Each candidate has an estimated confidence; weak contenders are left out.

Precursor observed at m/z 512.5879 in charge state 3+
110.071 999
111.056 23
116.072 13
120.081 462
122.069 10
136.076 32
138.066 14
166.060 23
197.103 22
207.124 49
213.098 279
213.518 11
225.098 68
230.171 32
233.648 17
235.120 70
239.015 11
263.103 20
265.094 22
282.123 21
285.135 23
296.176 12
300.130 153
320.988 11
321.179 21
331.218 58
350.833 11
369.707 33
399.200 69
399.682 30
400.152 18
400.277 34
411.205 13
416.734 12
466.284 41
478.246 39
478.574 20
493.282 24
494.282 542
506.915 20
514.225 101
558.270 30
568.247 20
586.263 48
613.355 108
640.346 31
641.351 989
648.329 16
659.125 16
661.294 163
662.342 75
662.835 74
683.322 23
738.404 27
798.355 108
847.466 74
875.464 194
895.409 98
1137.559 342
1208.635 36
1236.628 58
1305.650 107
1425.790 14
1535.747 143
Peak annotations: 213.098 is y2, 300.130 is y3, 399.200 is y4, 514.225 is y5, 661.294 is y6, 798.355 is y7, 399.682 is y7++, 895.409 is y8, 331.218 is b1, 494.282 is b2, 641.351 is b3, 738.404 is b4, 875.464 is b5, 1137.559 is b7, 1236.628 is b8, 282.123 is y3-H2O, 1305.650 is b9-H2O, 466.284 is a2, 613.355 is a3, 847.466 is a5, 1208.635 is a8, 506.915 is precursor-NH3+++, 1535.747 is precursor, 197.103 is internal-SH-CO, 207.124 is internal-PH-CO, 225.098 is internal-SH, 235.120 is internal-PH, 263.103 is internal-FD, 285.135 is internal-HF, 110.071 is immonium H, 120.081 is immonium F, 136.076 is immonium Y, 230.171 is intact tag
Sequence: [+229.1629]-TYFPHFDVSHG
Estimated probability: 99%
Alternative assignments: none close
Modifications: a TMT 6/10/11-plex tag on the N-terminus
Chemical formula: C70[13C]4H99N16[15N]O19
Calculated mass: 1534.7408 Da
Precursor mass error: +0.7 ppm
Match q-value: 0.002
Observed mass: 1534.742 Da

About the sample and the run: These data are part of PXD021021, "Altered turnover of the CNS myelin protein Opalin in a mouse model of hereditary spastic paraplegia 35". Species of origin: Mus musculus. Sample conditions: material: brain myelin; mixed conditions: wild type and FA2H knockout at 6, 13 and 17 months. The digesting enzyme was trypsin. For these measurements the instrument was LTQ Orbitrap Velos. Fragments with a clear isotope pattern were recalculated as singly charged ions.